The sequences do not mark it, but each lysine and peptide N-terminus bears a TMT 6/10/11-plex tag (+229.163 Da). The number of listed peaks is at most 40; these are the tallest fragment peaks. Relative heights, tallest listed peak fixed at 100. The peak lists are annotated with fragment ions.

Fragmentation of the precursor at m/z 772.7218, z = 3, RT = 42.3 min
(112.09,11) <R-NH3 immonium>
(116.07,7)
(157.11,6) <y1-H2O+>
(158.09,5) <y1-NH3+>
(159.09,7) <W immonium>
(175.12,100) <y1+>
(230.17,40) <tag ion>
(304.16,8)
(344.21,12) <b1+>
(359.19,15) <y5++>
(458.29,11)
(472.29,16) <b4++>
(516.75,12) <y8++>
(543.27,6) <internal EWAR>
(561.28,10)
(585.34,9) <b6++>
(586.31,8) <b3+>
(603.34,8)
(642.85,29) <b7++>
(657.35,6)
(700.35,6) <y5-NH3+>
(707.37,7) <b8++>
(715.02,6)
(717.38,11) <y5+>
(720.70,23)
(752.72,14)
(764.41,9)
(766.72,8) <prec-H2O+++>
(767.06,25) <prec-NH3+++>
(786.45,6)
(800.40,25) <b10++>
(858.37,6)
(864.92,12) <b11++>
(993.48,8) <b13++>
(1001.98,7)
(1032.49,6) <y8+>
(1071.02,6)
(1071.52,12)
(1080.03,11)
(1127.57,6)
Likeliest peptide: NQNKPEDEADEWARR
How sure: 0.99
Close rivals: -
PTMs: only the fixed ones; Elemental formula: C92[13C]8H156N28[15N]2O33; Mass error: -9.7 ppm; Bond coverage: 10 of 14; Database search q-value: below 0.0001; Neutral mass: 2315.144 Da; Residues the ladder does not order: Q2-N3, P5-E6, A9-D10, W12-A13

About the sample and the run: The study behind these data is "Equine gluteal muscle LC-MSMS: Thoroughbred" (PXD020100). The material is from Equus caballus. Conditions of this sample: strain: Thoroughbred; material: gluteus medius muscle; mixed groups: 5 RER-susceptible and 5 control horses in one TMT11 multiplex. The proteins underwent trypsin digestion. Instrument for these spectra: Q Exactive HF.